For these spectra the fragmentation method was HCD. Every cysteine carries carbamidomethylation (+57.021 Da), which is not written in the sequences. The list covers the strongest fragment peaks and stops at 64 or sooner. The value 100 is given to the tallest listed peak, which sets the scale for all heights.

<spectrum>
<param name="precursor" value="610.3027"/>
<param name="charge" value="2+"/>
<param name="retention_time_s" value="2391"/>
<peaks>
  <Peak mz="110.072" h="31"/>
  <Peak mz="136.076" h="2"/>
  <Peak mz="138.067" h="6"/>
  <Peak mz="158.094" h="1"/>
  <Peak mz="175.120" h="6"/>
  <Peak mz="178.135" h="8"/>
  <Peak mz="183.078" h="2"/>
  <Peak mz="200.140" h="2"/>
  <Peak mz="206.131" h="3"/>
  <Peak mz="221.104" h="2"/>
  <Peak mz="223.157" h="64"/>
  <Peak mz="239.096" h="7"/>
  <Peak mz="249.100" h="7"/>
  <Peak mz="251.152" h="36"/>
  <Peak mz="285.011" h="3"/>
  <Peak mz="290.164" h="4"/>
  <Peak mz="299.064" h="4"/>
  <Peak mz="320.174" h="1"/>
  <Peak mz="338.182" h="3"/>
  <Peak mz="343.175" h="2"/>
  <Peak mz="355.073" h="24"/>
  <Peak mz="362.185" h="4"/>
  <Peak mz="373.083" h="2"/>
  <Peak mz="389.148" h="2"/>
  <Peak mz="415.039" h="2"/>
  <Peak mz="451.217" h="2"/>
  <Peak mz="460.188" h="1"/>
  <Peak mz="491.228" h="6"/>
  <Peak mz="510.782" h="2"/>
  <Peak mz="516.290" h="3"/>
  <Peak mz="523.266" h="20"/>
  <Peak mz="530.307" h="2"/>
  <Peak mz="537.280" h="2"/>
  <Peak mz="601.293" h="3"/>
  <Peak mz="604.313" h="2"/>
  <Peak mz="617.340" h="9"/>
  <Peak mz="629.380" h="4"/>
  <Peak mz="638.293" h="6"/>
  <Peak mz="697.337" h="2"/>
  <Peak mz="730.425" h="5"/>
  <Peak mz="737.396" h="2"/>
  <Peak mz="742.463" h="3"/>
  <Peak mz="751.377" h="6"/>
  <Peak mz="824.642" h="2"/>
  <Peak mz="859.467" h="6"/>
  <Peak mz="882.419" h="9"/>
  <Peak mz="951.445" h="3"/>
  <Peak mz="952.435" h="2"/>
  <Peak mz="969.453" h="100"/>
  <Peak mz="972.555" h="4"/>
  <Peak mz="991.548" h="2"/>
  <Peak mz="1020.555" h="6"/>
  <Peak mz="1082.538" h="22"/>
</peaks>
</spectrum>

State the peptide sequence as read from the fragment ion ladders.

Precursor record: m/z 610.3027 | charge 2+ | neutral mass 1218.591 Da.

y ions, from the C-terminus, starting at water plus a proton (19.018):
y1 175.120: +156.102 = R
y? 523.266: +348.146 = residues not identified by this step
y? 638.293: +115.027 = D
y? 751.377: +113.084 = L/I
y? 882.419: +131.042 = M
y? 969.453: +87.034 = S
y? 1082.538: +113.085 = L/I
The last y ion falls 137.06 short of MH+, which corresponds to H

b series, read from the N-terminus, beginning at a proton (1.007):
b2 251.152: +250.145 = a gap, perhaps H + L/I
b3 338.182: +87.030 = S
b? 697.337: +359.155 = residues not identified by this step

Together the steps give HLSMLD<gap 348.146>R, with each open stretch written as its mass. Mass does not tell L from I, so L stands for either.

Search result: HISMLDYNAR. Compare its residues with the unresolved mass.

YNA accounts for the 348.146 gap (calc. 348.143).
The peptide's calculated mass is 1218.582 Da.

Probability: 0.99
Fragment assignments: 110.072 imm(H) | 136.076 imm(Y) | 158.094 y1-NH3 | 175.120 y1 | 223.157 a2 | 251.152 b2 | 320.174 b3-H2O | 338.182 b3 | 343.175 y3-NH3 | 451.217 b4-H2O | 523.266 y4 | 601.293 prec-H2O²⁺ | 638.293 y5 | 697.337 b6 | 751.377 y6 | 882.419 y7 | 951.445 y8-H2O | 969.453 y8 | 1082.538 y9